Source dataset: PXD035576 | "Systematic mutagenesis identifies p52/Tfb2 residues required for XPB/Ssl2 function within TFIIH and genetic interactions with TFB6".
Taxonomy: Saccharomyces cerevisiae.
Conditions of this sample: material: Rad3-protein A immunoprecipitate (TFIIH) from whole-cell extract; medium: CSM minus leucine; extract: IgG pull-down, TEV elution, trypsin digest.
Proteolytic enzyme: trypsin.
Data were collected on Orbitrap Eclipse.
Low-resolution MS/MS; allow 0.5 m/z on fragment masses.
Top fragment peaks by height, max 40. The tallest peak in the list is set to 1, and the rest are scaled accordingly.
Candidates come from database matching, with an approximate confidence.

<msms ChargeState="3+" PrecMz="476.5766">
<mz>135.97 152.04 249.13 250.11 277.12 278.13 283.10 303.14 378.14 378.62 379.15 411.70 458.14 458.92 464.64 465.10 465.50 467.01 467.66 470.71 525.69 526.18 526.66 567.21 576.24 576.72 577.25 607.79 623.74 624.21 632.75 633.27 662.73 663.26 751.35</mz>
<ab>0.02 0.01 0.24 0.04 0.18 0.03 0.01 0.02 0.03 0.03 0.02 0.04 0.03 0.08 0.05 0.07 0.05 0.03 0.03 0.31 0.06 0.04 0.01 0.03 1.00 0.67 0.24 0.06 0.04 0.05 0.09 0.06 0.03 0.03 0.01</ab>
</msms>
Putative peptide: YLTLDQEFDRK (prob. 99%)
PTMs: none
Calculated mass: 1426.7092 Da
Error: -0.9 ppm
Matched intensity: 50%
Backbone bonds with an ion: 4 of 10
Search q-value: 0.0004
From protein: General transcription and DNA repair factor IIH subunit TFB1 (TFB1, P32776)
Residues: 314-324
Precursor neutral mass: 1426.708 Da
Order taken from the database: Y1-L2, L4-D5, Q6-D9, R10-K11
Assignments: y9^2 = 576.24 | prec-18^3 = 470.71 | a2 = 249.13 | b2 = 277.12 | y8^2 = 525.69 | y6^2 = 411.70 | b3 = 378.14 | y2 = 303.14